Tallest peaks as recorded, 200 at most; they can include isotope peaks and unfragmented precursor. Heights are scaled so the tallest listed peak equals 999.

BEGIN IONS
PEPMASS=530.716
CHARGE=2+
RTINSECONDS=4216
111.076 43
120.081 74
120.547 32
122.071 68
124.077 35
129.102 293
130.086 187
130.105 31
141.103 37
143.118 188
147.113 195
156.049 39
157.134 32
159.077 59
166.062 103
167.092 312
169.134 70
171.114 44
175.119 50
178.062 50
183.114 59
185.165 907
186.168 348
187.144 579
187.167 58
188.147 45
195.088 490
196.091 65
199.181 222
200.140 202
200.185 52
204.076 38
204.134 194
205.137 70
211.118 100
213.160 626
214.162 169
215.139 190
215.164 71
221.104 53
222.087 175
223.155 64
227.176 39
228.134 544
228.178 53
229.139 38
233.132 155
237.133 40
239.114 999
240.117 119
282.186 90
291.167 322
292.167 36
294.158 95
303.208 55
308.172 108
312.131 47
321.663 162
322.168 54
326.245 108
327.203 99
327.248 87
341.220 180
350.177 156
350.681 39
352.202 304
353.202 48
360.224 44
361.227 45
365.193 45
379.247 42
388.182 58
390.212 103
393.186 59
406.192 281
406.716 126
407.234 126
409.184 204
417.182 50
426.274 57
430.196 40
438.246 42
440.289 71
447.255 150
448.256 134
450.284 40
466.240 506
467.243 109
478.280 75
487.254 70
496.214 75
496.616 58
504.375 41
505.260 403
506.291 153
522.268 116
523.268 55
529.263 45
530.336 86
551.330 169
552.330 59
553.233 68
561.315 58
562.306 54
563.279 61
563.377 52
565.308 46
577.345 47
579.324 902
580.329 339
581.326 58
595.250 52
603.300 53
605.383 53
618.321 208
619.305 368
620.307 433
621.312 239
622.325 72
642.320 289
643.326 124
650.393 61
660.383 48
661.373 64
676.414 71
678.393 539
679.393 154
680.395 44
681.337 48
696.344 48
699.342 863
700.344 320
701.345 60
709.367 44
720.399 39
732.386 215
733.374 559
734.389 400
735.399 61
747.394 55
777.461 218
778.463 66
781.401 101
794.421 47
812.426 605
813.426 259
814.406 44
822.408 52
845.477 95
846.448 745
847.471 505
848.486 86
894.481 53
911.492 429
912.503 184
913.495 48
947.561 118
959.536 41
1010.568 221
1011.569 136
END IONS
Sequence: ASYDMSDSGK
Conf.: 0.75
Peak identities:
m/z 147.113: y(1)
m/z 204.134: y(2)
m/z 291.167: y(3)
m/z 406.192: y(4)
m/z 159.077: b(2)
m/z 129.102: y(1)-H2O
m/z 130.086: y(1)-NH3
m/z 388.182: y(4)-H2O
m/z 130.105: y(1)-H2O iso1
m/z 205.137: y(2) iso1
m/z 292.167: y(3) iso1

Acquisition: This sample is of Mus musculus origin. Digestion enzyme: trypsin. Acquisition: HCD on Orbitrap Exploris 480.